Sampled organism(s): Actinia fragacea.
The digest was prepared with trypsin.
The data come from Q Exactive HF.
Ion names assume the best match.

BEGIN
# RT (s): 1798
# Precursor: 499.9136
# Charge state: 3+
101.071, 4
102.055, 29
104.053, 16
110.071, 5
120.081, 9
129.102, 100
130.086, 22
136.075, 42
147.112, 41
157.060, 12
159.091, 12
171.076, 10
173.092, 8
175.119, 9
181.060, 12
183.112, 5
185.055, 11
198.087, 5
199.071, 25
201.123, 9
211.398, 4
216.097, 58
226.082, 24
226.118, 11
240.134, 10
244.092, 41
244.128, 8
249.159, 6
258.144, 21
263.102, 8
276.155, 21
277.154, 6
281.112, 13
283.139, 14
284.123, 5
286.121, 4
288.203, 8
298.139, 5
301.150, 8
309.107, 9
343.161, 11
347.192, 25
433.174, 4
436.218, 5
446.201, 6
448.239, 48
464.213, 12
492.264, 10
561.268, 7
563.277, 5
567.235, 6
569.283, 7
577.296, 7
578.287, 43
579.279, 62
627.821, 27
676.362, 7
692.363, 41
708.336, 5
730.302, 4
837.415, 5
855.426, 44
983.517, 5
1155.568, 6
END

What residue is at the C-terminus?
Lysine, K.

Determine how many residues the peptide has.
13 residues in total.

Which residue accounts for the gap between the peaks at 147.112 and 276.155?
The gap amounts to 129.043; the matching residue is glutamate (E) at residue mass 129.043.

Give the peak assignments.
147.112 -> y(1); 276.155 -> y(2); 347.192 -> y(3); 448.239 -> y(4); 579.279 -> y(5); 692.363 -> y(6); 855.426 -> y(7); 983.517 -> y(8); 492.264 -> y(8)++; 1155.568 -> y(10); 578.287 -> y(10)++; 627.821 -> y(11)++; 244.092 -> b(2); 343.161 -> b(3); 129.102 -> y(1)-H2O; 130.086 -> y(1)-NH3; 258.144 -> y(2)-H2O; 561.268 -> y(5)-H2O; 837.415 -> y(7)-H2O; 569.283 -> y(10)-H2O++; 226.082 -> b(2)-H2O; 216.097 -> a(2); 173.092 -> TA internal; 244.128 -> DK internal; 249.159 -> YL-CO internal; 277.154 -> YL internal; 301.150 -> GDK internal; 433.174 -> MTAE internal; 464.213 -> GDKY internal; 102.055 -> immonium E; 104.053 -> immonium M; 136.075 -> immonium Y

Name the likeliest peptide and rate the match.
NEVGDKYLMTAEK
Confidence: 0.99

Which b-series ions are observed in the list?
b2 and b3.

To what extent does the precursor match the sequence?
With a calculated m/z of 499.9133, the error comes to +0.6 ppm.